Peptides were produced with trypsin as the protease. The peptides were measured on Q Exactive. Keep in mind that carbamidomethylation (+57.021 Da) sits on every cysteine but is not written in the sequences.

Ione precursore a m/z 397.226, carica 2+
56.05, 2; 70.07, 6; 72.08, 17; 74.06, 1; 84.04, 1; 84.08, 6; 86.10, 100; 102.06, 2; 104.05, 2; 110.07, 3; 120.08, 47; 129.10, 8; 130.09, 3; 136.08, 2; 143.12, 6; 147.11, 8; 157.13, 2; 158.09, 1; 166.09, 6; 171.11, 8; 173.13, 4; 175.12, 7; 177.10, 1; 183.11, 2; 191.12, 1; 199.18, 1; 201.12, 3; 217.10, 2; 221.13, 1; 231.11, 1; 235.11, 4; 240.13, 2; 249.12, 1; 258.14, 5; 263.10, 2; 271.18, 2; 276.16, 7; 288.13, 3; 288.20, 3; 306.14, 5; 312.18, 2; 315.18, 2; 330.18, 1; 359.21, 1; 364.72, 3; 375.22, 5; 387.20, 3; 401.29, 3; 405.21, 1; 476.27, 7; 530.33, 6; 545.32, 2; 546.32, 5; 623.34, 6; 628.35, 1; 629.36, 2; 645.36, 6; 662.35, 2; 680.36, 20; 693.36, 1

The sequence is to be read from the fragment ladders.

Precursor: m/z 397.226; charge: 2+; neutral mass: 792.437 Da.

y ions in order from the C-terminus, measured from water plus a proton (19.018):
y1 147.11: +128.09 = K
y2 276.16: +129.05 = E
y3 375.22: +99.06 = V
y4 476.27: +101.05 = T
y5 623.34: +147.07 = F
y6 680.36: +57.02 = G
Delta (MH+ - last y): 113.08 = L/I

The assignment is LGFTVEK, and calculation gives its mass as 792.438 Da. The mass differences alone cannot distinguish L from I.

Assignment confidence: 99%
Peaks accounted for: 72.08 (V immonium), 74.06 (T immonium), 84.04 (E-H2O immonium), 84.08 (K-NH3 immonium), 86.10 (L/I immonium), 102.06 (E immonium), 120.08 (F immonium), 129.10 (y_1-H2O), 130.09 (y_1-NH3), 143.12 (a_2), 147.11 (y_1), 171.11 (b_2), 173.13 (internal TV-CO), 183.11 (internal TV-H2O), 201.12 (internal TV), 221.13 (internal FT-CO), 231.11 (internal FT-H2O), 249.12 (internal FT), 258.14 (y_2-H2O), 276.16 (y_2), 288.13 (internal GFT-H2O), 306.14 (internal GFT), 312.18 (y_5^2), 375.22 (y_3), 405.21 (internal GFTV), 476.27 (y_4), 623.34 (y_5), 662.35 (y_6-H2O), 680.36 (y_6)